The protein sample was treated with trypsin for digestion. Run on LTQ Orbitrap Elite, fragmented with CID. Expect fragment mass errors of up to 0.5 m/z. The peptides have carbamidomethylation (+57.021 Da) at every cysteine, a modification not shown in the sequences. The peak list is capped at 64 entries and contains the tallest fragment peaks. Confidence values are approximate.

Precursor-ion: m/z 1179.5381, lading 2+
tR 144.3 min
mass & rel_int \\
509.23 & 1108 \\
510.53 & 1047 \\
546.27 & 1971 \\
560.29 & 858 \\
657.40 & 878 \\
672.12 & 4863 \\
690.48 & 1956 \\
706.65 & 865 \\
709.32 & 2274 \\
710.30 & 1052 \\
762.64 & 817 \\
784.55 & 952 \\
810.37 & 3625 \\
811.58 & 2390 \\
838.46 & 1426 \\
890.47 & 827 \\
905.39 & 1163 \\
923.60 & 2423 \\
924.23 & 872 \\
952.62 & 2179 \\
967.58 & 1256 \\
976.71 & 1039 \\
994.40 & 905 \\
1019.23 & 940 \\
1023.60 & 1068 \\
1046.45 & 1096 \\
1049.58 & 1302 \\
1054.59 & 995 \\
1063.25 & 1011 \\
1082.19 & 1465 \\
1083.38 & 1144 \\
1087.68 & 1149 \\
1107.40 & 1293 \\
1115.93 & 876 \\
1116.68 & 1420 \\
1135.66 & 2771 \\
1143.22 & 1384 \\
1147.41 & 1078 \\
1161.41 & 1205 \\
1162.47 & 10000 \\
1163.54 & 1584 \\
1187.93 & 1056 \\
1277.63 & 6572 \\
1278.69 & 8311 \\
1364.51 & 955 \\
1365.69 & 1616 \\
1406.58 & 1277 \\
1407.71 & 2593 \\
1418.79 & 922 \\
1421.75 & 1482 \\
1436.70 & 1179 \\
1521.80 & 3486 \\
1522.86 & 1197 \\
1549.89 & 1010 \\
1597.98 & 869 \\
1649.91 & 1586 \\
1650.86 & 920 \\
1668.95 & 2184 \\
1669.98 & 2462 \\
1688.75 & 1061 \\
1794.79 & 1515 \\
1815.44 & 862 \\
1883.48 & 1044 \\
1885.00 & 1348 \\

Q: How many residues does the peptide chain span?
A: A total of 20 residues.

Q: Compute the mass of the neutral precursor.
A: 2357.062 Da, which is the difference m/z − 1.00728 multiplied by 2.

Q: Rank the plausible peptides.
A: (pyro)-QSVQTYFDEPWALTYANADR - near certain

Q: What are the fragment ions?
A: b5-H2O+ (509.23) | y5+ (546.27) | b6+ (690.48) | y6+ (709.32) | y6+ 13C (710.30) | y7+ (810.37) | y8+ (923.60) | b8+ (952.62) | y9+ (994.40) | y11+ (1277.63) | b11+ (1364.51) | y12+ (1406.58) | b12-NH3+ (1418.79) | y13+ (1521.80) | y13+ 13C (1522.86) | b14+ (1649.91) | b14+ 13C (1650.86) | y14+ (1668.95) | y14+ 13C (1669.98) | b15-H2O+ (1794.79)

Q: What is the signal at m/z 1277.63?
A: m/z: 1277.63 | Ion: y11+ | Description: the last 11 residues (PWALTYANADR), charge 1+

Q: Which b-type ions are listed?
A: b6, b8, b11 and b14.